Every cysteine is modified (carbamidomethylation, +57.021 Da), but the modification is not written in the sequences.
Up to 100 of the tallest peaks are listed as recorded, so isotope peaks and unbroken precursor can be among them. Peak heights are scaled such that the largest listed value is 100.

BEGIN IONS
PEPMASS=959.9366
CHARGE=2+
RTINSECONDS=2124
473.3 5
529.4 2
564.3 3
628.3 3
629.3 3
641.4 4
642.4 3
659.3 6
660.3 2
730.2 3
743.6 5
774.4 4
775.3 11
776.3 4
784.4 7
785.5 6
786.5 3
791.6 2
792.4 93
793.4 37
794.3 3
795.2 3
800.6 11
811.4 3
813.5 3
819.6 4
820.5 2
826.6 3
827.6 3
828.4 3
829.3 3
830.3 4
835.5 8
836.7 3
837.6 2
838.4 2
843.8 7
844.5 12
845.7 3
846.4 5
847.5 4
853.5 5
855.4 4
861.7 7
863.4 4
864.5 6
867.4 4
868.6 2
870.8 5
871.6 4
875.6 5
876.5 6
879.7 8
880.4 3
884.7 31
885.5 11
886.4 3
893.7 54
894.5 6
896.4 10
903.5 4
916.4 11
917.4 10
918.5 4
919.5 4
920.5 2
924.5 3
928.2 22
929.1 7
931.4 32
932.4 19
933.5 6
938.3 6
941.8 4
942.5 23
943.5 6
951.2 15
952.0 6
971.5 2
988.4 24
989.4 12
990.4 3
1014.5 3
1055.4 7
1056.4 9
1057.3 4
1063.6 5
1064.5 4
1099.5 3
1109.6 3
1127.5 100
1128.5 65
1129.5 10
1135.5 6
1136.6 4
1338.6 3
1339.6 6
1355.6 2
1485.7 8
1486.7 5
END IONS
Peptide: LPHSEGYM(+15.99)PVPNFNSVD (prob. 99%)
Modified residues: oxidation on M8 | Intensity explained: 55% | Backbone bonds with an ion: 7 of 16 | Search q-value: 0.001 | Observed mass: 1917.859 Da | Residues the ladder does not order: L1-E5, G6-Y7, P9-V10, P11-F13, S15-V16
Peak identities: 774.4 (y7-H2O) | 775.3 (y7-NH3) | 776.3 (y7-NH3+i) | 784.4 (b7) | 792.4 (y7) | 793.4 (y7+i) | 800.6 (b14^2) | 893.7 (b16^2) | 931.4 (b8) | 932.4 (b8+i) | 951.2 (p-H2O^2) | 971.5 (y9-NH3) | 988.4 (y9) | 989.4 (y9+i) | 1127.5 (b10) | 1128.5 (b10+i) | 1135.5 (y10) | 1136.6 (y10+i) | 1355.6 (y12) | 1485.7 (b13) | 1486.7 (b13+i)

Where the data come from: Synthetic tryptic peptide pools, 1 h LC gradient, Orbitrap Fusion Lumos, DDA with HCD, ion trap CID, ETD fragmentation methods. The sample: run type: standard; material: synthetic tryptic peptide pool. Precursors were fragmented using CID. The fragment scans are low resolution (about ±0.5 m/z). Material: synthetic peptides.